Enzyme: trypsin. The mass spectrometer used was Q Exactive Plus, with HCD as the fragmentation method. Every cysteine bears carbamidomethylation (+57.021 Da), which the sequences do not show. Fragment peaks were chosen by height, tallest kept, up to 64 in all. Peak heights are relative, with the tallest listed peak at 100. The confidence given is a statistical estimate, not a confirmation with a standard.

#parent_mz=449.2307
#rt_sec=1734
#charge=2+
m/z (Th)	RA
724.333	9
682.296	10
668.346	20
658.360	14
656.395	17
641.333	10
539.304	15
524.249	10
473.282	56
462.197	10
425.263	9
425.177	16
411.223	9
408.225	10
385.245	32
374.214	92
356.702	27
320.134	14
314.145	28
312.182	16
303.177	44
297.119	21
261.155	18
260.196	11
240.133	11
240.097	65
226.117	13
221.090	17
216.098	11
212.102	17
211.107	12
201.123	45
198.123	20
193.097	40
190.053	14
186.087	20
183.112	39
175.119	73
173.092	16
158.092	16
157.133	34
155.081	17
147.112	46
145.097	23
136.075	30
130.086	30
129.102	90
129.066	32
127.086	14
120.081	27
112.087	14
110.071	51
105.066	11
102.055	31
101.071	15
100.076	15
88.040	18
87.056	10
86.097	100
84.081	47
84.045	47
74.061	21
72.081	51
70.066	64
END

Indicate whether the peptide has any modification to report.
Modified: yes (cyclisation to pyroglutamate on the N-terminus).

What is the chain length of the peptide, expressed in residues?
Residues: 9.

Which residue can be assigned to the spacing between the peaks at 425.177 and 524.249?
Observed 99.072, residue mass 99.068, matched to valine (V).

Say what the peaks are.
y1 (175.119) | y3 (303.177) | y4 (374.214) | y5 (473.282) | y7 (658.360) | b2 (240.097) | b3 (297.119) | b4 (425.177) | b5 (524.249) | y1-NH3 (158.092) | y7-NH3 (641.333) | a1 (84.045) | a2 (212.102) | internal QGQ (314.145) | imm(V) (72.081) | imm(Q) (101.071) | imm(R-NH3) (112.087)

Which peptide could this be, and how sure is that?
[-17.0265]-QQGQVAGAR [firm]

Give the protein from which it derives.
Protein bassoon (Bsn, O88737), residues 1211 to 1219.

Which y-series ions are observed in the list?
y1, y3, y4, y5 and y7.

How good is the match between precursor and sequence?
Computed m/z 449.2305, giving +0.5 ppm error.

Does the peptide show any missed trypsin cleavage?
No.